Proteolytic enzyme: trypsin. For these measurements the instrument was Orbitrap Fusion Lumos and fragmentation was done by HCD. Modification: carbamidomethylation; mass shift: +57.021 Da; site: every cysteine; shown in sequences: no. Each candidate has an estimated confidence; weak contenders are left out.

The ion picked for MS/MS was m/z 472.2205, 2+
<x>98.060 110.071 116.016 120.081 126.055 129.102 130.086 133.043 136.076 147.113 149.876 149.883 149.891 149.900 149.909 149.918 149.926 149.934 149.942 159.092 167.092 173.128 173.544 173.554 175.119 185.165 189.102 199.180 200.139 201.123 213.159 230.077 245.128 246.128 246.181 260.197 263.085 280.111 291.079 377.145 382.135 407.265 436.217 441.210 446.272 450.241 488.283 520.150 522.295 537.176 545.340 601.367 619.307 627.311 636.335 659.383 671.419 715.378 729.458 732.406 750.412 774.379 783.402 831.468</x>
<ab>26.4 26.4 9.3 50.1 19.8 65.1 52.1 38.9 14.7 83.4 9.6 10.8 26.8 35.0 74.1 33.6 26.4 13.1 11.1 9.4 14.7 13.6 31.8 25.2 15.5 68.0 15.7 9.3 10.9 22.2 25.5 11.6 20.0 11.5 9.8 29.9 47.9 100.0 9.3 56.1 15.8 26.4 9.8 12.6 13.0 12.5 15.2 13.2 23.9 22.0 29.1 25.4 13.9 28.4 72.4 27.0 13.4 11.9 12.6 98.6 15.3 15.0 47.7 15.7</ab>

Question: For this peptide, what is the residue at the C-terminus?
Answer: Lysine, i.e. K.

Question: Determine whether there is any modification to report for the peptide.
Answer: None.

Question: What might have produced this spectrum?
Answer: CFNDFIK 0.99

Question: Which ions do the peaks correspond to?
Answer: 120.081 imm F | 129.102 y1-H2O | 130.086 y1-NH3 | 133.043 a1 | 147.113 y1 | 260.197 y2 | 280.111 a2 | 377.145 int(FND) | 407.265 y3 | 520.150 b4-NH3 | 522.295 y4 | 537.176 b4 | 619.307 y5-NH3 | 636.335 y5 | 783.402 y6